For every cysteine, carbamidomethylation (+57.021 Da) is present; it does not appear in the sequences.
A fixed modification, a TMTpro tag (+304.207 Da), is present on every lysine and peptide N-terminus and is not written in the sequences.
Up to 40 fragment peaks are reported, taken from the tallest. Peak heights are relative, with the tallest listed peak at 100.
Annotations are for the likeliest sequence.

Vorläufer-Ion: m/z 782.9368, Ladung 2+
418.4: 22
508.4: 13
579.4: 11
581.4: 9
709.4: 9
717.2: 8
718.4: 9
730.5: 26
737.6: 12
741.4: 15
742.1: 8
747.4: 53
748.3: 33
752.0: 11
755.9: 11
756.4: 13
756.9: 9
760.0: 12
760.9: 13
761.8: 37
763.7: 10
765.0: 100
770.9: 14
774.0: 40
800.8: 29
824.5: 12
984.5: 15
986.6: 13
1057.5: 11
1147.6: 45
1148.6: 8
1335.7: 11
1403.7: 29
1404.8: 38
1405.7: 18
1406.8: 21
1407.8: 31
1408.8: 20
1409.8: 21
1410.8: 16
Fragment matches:
- y2+ +GK, 508.4
- y3+ +A, 579.4
- y5+ +GT, 737.6
- y6+ +S, 824.5
- y7+ +C, 984.5
- y8+ +Y, 1147.6
- b1+ +I, 418.4
- b2+ +Y, 581.4
- b3+ +C, 741.4
- b6+ +SGT, 986.6
- b7+ +A, 1057.5
- prec-H2O++, 774.0
- y8+ isotope, 1148.6
Peptide matches:
  IYCSGTAGK	99%
Modifications: only the fixed ones
Elemental formula: C56[13C]14H115N13[15N]4O20S
Calculated mass: 1563.8576 Da
Bonds covered: 6 of 8
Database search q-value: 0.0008
Taxon: Streptomyces formicae
Precursor neutral mass: 1563.859 Da
Peptide ends: one end was not made by the enzyme

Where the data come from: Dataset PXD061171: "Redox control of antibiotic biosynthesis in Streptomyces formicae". The sample was taken from Streptomyces formicae. Conditions of this sample: material: whole-cell biomass; medium: SFM agar; time: 5 days growth. Proteolytic enzyme: trypsin. Measured on Orbitrap Eclipse (CID). The fragment scans are low resolution (about ±0.5 m/z).